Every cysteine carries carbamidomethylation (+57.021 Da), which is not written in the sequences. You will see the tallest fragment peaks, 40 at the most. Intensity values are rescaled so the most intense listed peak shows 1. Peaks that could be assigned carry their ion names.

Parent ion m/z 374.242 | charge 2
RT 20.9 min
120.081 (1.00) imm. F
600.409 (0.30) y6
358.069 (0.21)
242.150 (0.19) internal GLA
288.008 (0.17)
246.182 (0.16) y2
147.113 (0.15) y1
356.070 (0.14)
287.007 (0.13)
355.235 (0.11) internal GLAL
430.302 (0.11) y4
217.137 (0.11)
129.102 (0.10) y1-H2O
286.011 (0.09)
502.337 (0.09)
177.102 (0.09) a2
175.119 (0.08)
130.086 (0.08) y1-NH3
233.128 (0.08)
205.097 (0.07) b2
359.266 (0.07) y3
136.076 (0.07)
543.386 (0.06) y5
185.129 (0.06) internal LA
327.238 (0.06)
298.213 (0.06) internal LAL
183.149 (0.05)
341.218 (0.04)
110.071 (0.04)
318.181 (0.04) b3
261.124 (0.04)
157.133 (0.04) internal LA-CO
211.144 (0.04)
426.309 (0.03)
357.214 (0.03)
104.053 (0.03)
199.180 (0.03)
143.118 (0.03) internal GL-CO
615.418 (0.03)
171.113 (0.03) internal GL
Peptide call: FGLALVK - confident
Modified residues: none | Molecular formula: C37H62N8O8 | Bonds covered: 6 of 6 | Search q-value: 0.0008 | Source protein: Malate dehydrogenase (mdh, Q9KUT3) | Position in protein: 234-240 | Species: Vibrio cholerae | Neutral mass: 746.469 Da | Residues the ladder does not order: none

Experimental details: Sample species: Vibrio cholerae O1 biovar El Tor str. N16961. Sample conditions: strain: N16961; material: membrane fraction; fraction: gel band 10. The protease used was trypsin. The instrument used was Orbitrap Fusion Lumos.